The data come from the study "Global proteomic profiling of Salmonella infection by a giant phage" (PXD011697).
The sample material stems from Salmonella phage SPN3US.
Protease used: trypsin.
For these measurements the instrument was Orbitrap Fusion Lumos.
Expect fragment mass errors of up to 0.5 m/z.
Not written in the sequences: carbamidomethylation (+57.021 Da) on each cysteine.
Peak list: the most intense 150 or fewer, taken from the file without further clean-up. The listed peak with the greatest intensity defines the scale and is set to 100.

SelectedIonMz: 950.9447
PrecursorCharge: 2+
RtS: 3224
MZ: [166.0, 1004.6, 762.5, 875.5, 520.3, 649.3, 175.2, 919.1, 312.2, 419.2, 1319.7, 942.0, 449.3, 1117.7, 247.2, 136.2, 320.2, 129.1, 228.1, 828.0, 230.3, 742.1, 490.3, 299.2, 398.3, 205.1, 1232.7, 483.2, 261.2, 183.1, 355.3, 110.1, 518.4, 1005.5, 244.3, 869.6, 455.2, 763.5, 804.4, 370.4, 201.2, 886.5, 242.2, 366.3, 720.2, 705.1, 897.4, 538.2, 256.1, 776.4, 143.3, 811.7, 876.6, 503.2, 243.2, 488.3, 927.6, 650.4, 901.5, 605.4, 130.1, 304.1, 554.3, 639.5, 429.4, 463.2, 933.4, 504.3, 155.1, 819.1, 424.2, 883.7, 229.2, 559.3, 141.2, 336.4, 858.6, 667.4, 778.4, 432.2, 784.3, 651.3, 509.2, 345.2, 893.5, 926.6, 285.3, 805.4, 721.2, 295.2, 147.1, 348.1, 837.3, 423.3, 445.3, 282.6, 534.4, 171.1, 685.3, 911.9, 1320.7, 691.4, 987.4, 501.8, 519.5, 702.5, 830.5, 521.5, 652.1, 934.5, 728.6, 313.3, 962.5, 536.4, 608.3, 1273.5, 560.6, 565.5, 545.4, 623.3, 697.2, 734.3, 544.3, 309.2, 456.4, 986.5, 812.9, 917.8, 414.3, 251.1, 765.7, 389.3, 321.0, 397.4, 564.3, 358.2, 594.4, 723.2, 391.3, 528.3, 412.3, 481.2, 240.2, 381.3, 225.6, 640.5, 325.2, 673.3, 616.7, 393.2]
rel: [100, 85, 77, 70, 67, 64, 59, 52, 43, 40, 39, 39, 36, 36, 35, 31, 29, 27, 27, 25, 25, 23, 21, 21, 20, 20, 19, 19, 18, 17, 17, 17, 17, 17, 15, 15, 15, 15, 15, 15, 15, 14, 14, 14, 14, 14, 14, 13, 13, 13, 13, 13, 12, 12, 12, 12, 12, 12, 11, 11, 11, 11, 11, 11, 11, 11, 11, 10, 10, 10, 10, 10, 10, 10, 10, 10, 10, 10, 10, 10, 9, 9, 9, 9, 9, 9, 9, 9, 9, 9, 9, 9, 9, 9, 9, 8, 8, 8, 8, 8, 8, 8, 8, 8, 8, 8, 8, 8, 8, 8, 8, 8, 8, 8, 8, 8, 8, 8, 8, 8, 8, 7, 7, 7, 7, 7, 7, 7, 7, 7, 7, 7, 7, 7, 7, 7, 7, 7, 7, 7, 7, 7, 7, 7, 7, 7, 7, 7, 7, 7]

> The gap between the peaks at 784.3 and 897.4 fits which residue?
Difference 113.1, in line with leucine or isoleucine (L/I) (residue mass 113.1).

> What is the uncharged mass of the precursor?
Result 1899.875 Da; calc: (m/z − 1.00728) × 2.

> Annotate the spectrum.
y1 175.2 | y2 312.2 | y3 449.3 | y4 520.3 | y5 649.3 | y6 762.5 | y7 875.5 | y8 1004.6 | y9 1117.7 | y10 1232.7 | y11 1319.7 | y12^2+ 742.1 | y14^2+ 828.0 | y15^2+ 901.5 | b2 247.2 | b3 304.1 | b4 419.2 | b7 784.3 | b8 897.4 | y2-NH3 295.2 | y3-NH3 432.2 | y8-H2O 986.5 | b5-H2O 564.3 | a4 391.3 | a5 554.3 | parent-H2O^2+ 942.0 | imm. H 110.1 | imm. Y 136.2 | y5 isotope 650.4 | y6 isotope 763.5 | y7 isotope 876.6 | y8 isotope 1005.5 | y11 isotope 1320.7

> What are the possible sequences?
VM(+15.99)GDYSDIEIIEAHHR
How sure: 99%
Close rivals: none found

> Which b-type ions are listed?
b2, b3, b4, b7 and b8.

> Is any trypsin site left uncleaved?
No, none.

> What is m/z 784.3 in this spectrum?
For m/z 784.3, the assignment is b7: the first 7 residues (VMGDYSD), charge 1+.